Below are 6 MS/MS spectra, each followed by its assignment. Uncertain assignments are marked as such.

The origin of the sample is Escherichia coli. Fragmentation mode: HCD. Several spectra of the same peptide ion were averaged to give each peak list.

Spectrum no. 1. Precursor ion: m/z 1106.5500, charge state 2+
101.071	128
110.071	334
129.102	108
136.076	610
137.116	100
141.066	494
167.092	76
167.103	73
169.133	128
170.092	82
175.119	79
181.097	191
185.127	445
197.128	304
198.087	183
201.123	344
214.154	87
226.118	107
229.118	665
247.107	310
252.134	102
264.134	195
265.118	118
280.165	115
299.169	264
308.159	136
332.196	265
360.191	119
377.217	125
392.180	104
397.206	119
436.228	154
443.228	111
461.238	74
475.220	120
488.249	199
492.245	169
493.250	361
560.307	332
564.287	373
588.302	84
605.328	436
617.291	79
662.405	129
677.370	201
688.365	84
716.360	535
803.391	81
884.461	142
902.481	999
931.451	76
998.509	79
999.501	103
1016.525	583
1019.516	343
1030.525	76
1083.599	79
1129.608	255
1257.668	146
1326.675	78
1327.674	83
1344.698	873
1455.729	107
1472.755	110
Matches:
* VEYM[Carbamidomethyl]LQSQINPQLAGHGGR[Carbamidomethyl]	low, 40%
* PRDFSISIISDEYTQTPSR	very low, 15%
* VEYMLQSQINPQLAGH[Carbamidomethyl]GGR[Carbamidomethyl]	very low, 15%
* other	very low, 30%
Ion assignments (top candidate): 229.118 b2; 392.180 b3; 902.481 y16-NH3++; 803.391 b6-H2O; 201.123 a2; 443.228 SQIN internal; 101.071 imm Q; 110.071 imm H; 136.076 imm Y

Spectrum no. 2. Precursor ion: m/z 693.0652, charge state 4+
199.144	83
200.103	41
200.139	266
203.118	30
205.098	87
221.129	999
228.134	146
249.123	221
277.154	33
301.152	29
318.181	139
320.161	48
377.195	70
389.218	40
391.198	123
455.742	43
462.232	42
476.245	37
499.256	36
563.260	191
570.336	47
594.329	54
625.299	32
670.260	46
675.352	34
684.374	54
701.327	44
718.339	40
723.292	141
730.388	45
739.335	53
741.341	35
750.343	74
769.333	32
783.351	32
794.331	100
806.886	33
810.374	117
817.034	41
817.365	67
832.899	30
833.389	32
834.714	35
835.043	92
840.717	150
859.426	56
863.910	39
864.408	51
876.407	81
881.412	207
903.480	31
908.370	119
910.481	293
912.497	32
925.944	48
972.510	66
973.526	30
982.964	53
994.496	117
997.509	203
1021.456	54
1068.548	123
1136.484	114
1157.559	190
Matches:
* TFATMDHNVSTQTK[Propionamide]DINAC[Carbamidomethyl]GEMAR	high, 90%
Ion assignments: 377.195 y3; 563.260 y5; 723.292 y6; 794.331 y7; 908.370 y8; 1021.456 y9; 1136.484 y10; 833.389 y14++; 249.123 b2; 320.161 b3; 221.129 a2; 301.152 NVS internal

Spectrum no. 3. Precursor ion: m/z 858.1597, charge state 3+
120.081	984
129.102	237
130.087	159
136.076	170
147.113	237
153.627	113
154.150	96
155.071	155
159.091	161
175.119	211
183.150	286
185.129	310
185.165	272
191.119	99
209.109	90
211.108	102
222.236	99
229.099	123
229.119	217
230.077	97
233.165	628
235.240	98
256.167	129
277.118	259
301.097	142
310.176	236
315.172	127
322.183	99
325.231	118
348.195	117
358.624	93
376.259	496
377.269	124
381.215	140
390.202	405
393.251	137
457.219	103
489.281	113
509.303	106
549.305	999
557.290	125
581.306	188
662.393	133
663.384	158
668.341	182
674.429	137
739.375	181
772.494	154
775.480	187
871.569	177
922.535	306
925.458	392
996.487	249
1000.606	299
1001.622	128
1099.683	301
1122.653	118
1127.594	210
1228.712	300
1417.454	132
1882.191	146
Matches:
* IAAPMIGGMITAPLLSLFIIPAAYK	high, 90%
Ion assignments: 147.113 y1; 310.176 y2; 381.215 y3; 549.305 y5; 662.393 y6; 775.480 y7; 922.535 y8; 1122.653 y10; 185.129 b2; 256.167 b3; 1127.594 b12; 129.102 y1-H2O; 130.087 y1-NH3; 348.195 SLF internal; 120.081 imm F; 136.076 imm Y

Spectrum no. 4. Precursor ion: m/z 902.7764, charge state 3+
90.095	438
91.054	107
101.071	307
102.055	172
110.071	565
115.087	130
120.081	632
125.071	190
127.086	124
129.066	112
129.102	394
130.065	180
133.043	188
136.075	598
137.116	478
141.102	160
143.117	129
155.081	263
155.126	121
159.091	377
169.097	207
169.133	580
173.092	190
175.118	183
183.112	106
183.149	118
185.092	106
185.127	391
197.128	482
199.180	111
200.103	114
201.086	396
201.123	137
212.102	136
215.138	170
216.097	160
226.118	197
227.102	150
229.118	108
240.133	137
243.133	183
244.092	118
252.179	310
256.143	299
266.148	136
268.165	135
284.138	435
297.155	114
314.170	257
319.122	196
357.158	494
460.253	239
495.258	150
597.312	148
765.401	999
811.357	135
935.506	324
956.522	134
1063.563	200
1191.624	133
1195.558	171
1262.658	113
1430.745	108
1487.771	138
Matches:
* [Carbamyl]-GGIPVCWPWFGPAAQQGLPAHGFAR[Carbamyl]	low, 60%
* other	low, 40%
Ion assignments: 130.065 a2; 101.071 imm Q; 110.071 imm H; 120.081 imm F; 159.091 imm W

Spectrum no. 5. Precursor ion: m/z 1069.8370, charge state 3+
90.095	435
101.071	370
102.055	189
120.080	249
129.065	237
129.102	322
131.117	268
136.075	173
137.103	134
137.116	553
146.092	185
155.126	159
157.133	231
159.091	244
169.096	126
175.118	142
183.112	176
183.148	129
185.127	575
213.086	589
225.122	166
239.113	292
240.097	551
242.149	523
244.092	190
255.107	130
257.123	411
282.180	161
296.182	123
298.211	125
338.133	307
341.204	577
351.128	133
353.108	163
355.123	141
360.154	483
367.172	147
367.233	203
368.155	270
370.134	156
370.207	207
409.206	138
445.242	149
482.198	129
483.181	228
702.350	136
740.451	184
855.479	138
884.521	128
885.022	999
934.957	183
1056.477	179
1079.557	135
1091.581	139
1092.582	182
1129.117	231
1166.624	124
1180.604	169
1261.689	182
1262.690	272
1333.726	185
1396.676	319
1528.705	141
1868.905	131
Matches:
* IQQQQDIDNGTLPDF[Deamidated]ISETASIR[Deamidated]DADWK[Deamidated]	very low, 35%
* IQQQQDIDN[Deamidated]GTLPDF[Deamidated]ISETASIRDADWK[Deamidated]	very low, 15%
* other	low, 50%
The fragments leave the site open.
Ion assignments (top candidate): 242.149 b2; 370.207 b3; 225.122 b2-NH3; 101.071 imm Q; 102.055 imm E; 120.080 imm F; 159.091 imm W

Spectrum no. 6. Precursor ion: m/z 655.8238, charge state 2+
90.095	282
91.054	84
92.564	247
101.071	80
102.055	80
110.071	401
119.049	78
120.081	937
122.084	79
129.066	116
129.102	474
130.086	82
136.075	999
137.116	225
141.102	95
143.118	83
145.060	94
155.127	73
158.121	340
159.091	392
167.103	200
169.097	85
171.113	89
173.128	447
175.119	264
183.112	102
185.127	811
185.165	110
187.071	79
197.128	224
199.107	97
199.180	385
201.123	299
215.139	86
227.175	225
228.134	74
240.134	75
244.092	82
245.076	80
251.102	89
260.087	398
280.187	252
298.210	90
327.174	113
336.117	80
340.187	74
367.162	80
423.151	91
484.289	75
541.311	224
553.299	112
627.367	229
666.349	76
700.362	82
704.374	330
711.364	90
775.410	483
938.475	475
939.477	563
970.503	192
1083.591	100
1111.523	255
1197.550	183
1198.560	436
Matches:
* ISGDYAYGWLR[Label:13C(6)15N(4)]	very high, 99%
Ion assignments: 185.127 y1; 298.210 y2; 484.289 y3; 541.311 y4; 704.374 y5; 775.410 y6; 938.475 y7; 1197.550 y10; 201.123 b2; 183.112 b2-H2O; 240.134 b3-H2O; 173.128 a2; 260.087 SGD internal; 336.117 GDY internal; 423.151 SGDY internal; 136.075 imm Y; 159.091 imm W; 939.477 y7 13C